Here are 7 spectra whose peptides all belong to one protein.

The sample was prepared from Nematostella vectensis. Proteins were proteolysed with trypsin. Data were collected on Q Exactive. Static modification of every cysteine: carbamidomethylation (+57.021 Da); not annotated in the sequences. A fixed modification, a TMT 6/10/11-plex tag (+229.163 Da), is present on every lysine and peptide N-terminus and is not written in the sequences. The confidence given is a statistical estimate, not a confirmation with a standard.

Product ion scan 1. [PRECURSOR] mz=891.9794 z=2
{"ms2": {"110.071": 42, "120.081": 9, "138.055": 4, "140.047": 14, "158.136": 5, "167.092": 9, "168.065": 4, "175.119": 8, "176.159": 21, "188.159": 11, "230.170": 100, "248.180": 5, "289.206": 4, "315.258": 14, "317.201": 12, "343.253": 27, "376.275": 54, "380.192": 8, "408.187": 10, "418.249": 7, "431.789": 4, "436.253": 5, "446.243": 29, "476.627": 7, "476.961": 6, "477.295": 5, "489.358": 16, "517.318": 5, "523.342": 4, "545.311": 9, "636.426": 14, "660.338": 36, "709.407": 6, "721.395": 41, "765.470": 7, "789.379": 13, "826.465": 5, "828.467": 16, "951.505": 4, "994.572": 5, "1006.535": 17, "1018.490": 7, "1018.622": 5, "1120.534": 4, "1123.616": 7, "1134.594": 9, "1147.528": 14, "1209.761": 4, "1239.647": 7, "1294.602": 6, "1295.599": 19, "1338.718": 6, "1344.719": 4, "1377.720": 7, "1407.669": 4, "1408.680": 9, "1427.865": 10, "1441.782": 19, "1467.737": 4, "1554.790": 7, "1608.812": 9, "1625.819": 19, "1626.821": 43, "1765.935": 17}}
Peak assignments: 120.081 -> immonium F, 230.170 -> tag ion, 289.206 -> a1, 317.201 -> b1, 376.275 -> y1, 418.249 -> a2, 446.243 -> b2, 489.358 -> y2, 517.318 -> a3, 545.311 -> b3, 636.426 -> y3, 660.338 -> b4, 765.470 -> y4, 789.379 -> b5, 994.572 -> y6, 1018.490 -> b7, 1123.616 -> y7, 1147.528 -> b8, 1294.602 -> b9, 1407.669 -> b10
Candidate sequences:
1) SEVDETQEFIK | near certain, 99%

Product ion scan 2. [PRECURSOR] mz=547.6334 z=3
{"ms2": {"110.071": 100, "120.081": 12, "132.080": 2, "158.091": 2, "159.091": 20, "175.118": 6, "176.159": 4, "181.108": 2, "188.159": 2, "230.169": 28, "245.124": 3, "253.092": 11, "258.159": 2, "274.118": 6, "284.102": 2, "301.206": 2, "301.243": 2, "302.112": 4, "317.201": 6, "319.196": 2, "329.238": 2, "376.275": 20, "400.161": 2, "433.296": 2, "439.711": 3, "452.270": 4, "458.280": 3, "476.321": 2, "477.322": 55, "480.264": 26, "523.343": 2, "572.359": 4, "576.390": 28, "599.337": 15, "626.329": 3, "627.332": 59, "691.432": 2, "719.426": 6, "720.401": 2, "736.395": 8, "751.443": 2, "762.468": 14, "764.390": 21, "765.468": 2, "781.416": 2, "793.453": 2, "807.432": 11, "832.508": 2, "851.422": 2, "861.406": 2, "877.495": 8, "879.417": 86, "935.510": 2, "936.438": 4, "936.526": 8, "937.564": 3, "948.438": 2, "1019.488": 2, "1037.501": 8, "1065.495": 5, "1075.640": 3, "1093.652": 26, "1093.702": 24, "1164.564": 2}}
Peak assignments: 110.071 -> immonium H, 120.081 -> immonium F, 159.091 -> immonium W, 230.169 -> tag ion, 253.092 -> internal HD, 274.118 -> internal DW-CO, 302.112 -> internal DW, 317.201 -> b1, 376.275 -> y1, 400.161 -> internal FHD, 452.270 -> a2, 477.322 -> y2, 480.264 -> b2, 576.390 -> y3, 599.337 -> a3, 627.332 -> b3, 736.395 -> a4, 762.468 -> y4, 764.390 -> b4, 851.422 -> a5, 861.406 -> b5-H2O, 877.495 -> y5, 879.417 -> b5, 1037.501 -> a6, 1065.495 -> b6, 1164.564 -> b7
Candidate sequences:
1) SYFHDWVTK | near certain, 99%

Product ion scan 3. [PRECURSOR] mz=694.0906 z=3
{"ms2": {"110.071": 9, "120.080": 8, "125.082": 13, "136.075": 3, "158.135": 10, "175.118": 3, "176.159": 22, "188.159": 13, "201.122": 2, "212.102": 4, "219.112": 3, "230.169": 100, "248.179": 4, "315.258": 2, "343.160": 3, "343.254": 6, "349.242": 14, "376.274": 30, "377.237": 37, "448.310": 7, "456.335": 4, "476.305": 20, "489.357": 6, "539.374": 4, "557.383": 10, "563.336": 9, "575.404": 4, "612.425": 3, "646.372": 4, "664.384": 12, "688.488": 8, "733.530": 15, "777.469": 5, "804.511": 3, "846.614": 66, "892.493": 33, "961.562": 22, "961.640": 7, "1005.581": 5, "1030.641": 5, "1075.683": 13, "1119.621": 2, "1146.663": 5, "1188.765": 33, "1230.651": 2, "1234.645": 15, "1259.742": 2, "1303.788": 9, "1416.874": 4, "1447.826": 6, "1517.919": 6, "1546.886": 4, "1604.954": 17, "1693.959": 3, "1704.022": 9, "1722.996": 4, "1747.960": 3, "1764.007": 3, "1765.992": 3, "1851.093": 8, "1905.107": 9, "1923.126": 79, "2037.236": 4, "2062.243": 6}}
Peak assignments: 120.080 -> immonium F, 230.169 -> tag ion, 343.160 -> internal DLN, 349.242 -> a1, 376.274 -> y1, 377.237 -> b1, 448.310 -> a2, 476.305 -> b2, 563.336 -> b3, 646.372 -> b4-H2O, 664.384 -> b4, 733.530 -> y2, 777.469 -> b5, 846.614 -> y3, 892.493 -> b6, 961.640 -> y4, 1005.581 -> b7, 1075.683 -> y5, 1119.621 -> b8, 1188.765 -> y6, 1234.645 -> b9, 1303.788 -> y7, 1416.874 -> y8, 1517.919 -> y9, 1604.954 -> y10, 1704.022 -> y11
Candidate sequences:
1) FVSTLDLNDIKK | near certain, 99%

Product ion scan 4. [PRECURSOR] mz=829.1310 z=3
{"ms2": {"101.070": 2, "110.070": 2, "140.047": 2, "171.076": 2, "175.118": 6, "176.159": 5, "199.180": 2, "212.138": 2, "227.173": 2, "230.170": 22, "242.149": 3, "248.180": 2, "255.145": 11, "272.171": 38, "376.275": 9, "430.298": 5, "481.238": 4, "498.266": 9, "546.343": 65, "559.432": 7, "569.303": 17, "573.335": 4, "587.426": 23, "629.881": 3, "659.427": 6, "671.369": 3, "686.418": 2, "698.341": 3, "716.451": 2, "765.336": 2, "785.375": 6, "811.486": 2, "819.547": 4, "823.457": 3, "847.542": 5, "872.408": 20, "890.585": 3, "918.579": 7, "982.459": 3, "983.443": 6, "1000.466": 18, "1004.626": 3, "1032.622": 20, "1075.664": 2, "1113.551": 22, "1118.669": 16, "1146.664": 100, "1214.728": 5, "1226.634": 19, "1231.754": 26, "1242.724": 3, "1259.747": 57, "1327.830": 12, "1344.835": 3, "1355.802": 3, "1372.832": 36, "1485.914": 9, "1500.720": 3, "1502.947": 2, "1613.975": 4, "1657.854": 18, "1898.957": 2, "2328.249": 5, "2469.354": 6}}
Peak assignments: 101.070 -> immonium Q, 175.118 -> y1, 199.180 -> internal IL-CO, 227.173 -> internal IL, 230.170 -> tag ion, 242.149 -> internal LQ, 255.145 -> y2-NH3, 272.171 -> y2, 481.238 -> y4-NH3, 498.266 -> y4, 559.432 -> a1, 569.303 -> y5, 587.426 -> b1, 698.341 -> y6, 785.375 -> y7, 819.547 -> a3, 823.457 -> prec-NH3+++, 847.542 -> b3, 872.408 -> y8, 890.585 -> a4, 918.579 -> b4, 982.459 -> y9-H2O, 983.443 -> y9-NH3, 1000.466 -> y9, 1004.626 -> a5, 1032.622 -> b5, 1113.551 -> y10, 1118.669 -> a6, 1146.664 -> b6, 1226.634 -> y11, 1231.754 -> a7, 1242.724 -> b7-NH3, 1259.747 -> b7, 1344.835 -> a8, 1355.802 -> b8-NH3, 1372.832 -> b8, 1485.914 -> b9, 1613.975 -> b10, 1898.957 -> y17
Candidate sequences:
1) KPYANNILLQSSEAPEPR | near certain, 99%

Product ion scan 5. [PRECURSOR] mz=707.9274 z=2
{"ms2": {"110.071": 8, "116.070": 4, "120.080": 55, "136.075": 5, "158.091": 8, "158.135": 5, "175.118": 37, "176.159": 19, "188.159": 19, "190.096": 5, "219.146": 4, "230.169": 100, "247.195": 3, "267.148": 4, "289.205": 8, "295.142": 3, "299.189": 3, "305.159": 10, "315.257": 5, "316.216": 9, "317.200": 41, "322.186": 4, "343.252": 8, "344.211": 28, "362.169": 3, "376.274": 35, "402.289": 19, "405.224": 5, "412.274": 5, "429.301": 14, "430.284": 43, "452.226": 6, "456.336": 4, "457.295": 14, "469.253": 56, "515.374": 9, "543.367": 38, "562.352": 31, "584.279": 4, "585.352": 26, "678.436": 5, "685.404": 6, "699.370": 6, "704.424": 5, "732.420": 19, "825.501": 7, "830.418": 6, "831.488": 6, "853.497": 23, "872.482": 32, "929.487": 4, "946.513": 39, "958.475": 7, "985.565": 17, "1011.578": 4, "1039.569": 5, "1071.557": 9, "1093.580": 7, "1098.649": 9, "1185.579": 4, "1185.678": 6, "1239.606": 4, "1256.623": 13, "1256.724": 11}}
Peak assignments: 120.080 -> immonium F, 136.075 -> immonium Y, 230.169 -> tag ion, 289.205 -> a1, 317.200 -> b1, 376.274 -> y1, 402.289 -> a2, 412.274 -> b2-H2O, 430.284 -> b2, 515.374 -> a3, 543.367 -> b3, 562.352 -> y2, 825.501 -> a5, 853.497 -> b5, 872.482 -> y4, 985.565 -> y5, 1011.578 -> a6, 1039.569 -> b6, 1098.649 -> y6
Candidate sequences:
1) SIIYFWK | very likely, 95%

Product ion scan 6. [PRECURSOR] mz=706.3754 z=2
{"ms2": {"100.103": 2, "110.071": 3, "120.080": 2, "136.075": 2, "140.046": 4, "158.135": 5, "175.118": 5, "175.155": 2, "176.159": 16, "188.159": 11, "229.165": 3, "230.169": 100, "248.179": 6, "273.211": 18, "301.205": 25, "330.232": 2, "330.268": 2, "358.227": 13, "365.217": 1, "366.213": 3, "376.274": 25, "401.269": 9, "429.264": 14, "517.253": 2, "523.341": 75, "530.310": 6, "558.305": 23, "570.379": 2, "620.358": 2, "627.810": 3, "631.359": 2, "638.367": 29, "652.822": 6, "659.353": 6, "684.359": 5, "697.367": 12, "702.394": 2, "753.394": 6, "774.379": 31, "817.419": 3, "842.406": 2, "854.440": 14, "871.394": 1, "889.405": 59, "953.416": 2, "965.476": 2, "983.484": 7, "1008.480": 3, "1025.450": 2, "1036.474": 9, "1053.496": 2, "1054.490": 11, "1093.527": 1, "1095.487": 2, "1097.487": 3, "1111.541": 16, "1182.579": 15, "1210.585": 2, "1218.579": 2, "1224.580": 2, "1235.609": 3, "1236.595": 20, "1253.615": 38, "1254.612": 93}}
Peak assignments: 120.080 -> immonium F, 230.169 -> tag ion, 273.211 -> a1, 301.205 -> b1, 330.232 -> a2, 358.227 -> b2, 376.274 -> y1, 401.269 -> a3, 429.264 -> b3, 523.341 -> y2, 530.310 -> a4, 558.305 -> b4, 620.358 -> y3-H2O, 631.359 -> a5, 638.367 -> y3, 659.353 -> b5, 697.367 -> prec-H2O++, 753.394 -> y4, 774.379 -> b6, 854.440 -> y5, 871.394 -> b7-H2O, 889.405 -> b7, 965.476 -> y6-H2O, 983.484 -> y6, 1008.480 -> a8, 1036.474 -> b8, 1093.527 -> y8-H2O, 1111.541 -> y8
Candidate sequences:
1) AGAETDDFK | near certain, 99%

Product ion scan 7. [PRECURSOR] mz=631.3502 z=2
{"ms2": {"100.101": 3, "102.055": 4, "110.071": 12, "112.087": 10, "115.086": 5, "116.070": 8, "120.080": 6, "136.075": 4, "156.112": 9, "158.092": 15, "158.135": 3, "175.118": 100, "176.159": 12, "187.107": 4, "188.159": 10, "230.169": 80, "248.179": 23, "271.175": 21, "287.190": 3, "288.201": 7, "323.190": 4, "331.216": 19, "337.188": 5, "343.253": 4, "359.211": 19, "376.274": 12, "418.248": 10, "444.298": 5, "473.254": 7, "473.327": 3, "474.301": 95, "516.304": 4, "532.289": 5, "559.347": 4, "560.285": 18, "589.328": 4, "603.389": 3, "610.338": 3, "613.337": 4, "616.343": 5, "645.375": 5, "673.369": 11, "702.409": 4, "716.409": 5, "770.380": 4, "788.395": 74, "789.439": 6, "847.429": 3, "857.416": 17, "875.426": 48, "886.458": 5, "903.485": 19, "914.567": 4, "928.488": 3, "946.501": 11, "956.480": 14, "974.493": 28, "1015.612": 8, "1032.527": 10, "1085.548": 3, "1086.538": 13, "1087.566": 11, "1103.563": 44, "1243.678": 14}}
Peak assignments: 102.055 -> immonium E, 112.087 -> immonium R-NH3, 158.092 -> y1-NH3, 175.118 -> y1, 187.107 -> internal SV, 230.169 -> tag ion, 271.175 -> y2-NH3, 288.201 -> y2, 331.216 -> a1, 359.211 -> b1, 473.254 -> b2, 474.301 -> y4, 532.289 -> a3, 560.285 -> b3, 589.328 -> y5, 645.375 -> a4, 673.369 -> b4, 702.409 -> y6, 770.380 -> b5-H2O, 788.395 -> b5, 789.439 -> y7, 847.429 -> a6, 857.416 -> b6-H2O, 875.426 -> b6, 886.458 -> y8-NH3, 903.485 -> y8, 946.501 -> a7, 956.480 -> b7-H2O, 974.493 -> b7
Candidate sequences:
1) ENSIDSVLR | near certain, 99%

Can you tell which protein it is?
HP domain-containing protein (NEMVEDRAFT_v1g203827, A7RY13).

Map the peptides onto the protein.
ENSIDSVLR (206-214), FVSTLDLNDIKK (309-320), SYFHDWVTK (418-426), SIIYFWK (519-525), KPYANNILLQSSEAPEPR (682-699), SEVDETQEFIK (748-758), AGAETDDFK (780-788).

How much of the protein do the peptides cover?
75 of the 895 residues, or 8%.